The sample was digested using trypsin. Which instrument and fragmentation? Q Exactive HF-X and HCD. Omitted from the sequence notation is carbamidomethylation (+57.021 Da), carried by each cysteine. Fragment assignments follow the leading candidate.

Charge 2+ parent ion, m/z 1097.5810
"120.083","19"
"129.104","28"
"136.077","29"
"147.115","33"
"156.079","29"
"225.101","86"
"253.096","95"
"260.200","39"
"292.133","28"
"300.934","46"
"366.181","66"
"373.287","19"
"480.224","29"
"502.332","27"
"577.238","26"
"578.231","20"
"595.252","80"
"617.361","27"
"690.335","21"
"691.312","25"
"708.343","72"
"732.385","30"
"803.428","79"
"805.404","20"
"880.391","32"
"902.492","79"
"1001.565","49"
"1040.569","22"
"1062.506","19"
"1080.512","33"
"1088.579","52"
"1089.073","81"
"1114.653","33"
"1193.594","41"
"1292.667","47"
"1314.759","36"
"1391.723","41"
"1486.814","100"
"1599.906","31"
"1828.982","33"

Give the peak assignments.
* 1486.81 = y14
* 253.10 = b2
* 225.10 = a2
* 1089.07 = p-NH3++
* 595.25 = b5
* 902.49 = y8
* 803.43 = y7
* 708.34 = b6
* 366.18 = b3
* 1088.58 = p-H2O++
* 1001.57 = y9
* 1292.67 = b12
* 1391.72 = b13
* 1193.59 = b11
* 260.20 = y2
* 1314.76 = y12
* 1114.65 = y10
* 147.12 = y1
* 1080.51 = b10
* 1828.98 = y17
* 880.39 = b8
* 1599.91 = y15
* 732.39 = y6
* 480.22 = b4
* 129.10 = y1-H2O
* 617.36 = y5
* 502.33 = y4
* 577.24 = b5-H2O
* 691.31 = b6-NH3
* 690.34 = b6-H2O
* 578.23 = b5-NH3
* 373.29 = y3
* 1062.51 = b10-H2O

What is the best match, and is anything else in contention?
  N[+0.9840]HLNDIGDSLLVVADDEIIK (prob. 98%)

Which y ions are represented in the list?
y1, y2, y3, y4, y5, y6, y7, y8, y9, y10, y12, y14, y15 and y17.

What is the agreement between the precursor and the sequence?
Calculated m/z: 1097.5655; error: +14.1 ppm.

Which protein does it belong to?
DAK2 domain-containing protein (RAK27_17205, A0AAW9K3M9, Carnobacterium maltaromaticum), residues 270 to 289.

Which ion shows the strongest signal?
The identity of the m/z 1486.814 peak is y14: the last 14 residues (GDSLLVVADDEIIK), charge 1+.